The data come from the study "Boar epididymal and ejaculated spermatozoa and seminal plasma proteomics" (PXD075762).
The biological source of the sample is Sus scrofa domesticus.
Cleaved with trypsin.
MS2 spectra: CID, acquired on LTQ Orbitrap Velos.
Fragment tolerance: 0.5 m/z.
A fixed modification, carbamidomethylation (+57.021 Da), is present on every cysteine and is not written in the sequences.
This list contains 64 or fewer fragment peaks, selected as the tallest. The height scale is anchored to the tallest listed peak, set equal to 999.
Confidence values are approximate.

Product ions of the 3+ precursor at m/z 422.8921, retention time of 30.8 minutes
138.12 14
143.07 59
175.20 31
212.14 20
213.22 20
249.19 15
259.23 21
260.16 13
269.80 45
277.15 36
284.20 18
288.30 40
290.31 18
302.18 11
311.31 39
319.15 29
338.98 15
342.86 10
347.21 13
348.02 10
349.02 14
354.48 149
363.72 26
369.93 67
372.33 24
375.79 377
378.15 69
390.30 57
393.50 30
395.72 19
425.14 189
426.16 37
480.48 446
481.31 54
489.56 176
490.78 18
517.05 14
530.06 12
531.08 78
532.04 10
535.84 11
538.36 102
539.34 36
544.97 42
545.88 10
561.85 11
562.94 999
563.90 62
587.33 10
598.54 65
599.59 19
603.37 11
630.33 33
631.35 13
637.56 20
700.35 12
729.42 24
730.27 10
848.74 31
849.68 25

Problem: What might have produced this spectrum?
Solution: AAM(ox)EPNVIHIR [almost certain]

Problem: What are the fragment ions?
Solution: 143.07 [b2]; 175.20 [y1]; 269.80 [y4 2+]; 288.30 [y2]; 375.79 [y9 3+]; 425.14 [y7 2+ or y3]; 480.48 [y8-H2O 2+]; 489.56 [y8 2+]; 538.36 [y4]; 539.34 [y4 isotope]; 562.94 [y9 2+]; 598.54 [y10 2+]; 630.33 [b6]; 631.35 [b6 isotope]; 637.56 [y5]; 729.42 [b7]; 730.27 [b7 isotope]; 848.74 [y7]

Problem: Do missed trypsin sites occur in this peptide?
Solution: Zero.

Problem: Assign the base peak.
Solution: mz=562.94; ion=y9 2+; description=the last 9 residues (MEPNVIHIR), charge 2+

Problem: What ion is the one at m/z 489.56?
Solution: The ion y8 2+ accounts for m/z 489.56: the last 8 residues (EPNVIHIR), charge 2+.

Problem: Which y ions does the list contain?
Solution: y1, y2, y4, y5, y7, y8, y9 and y10.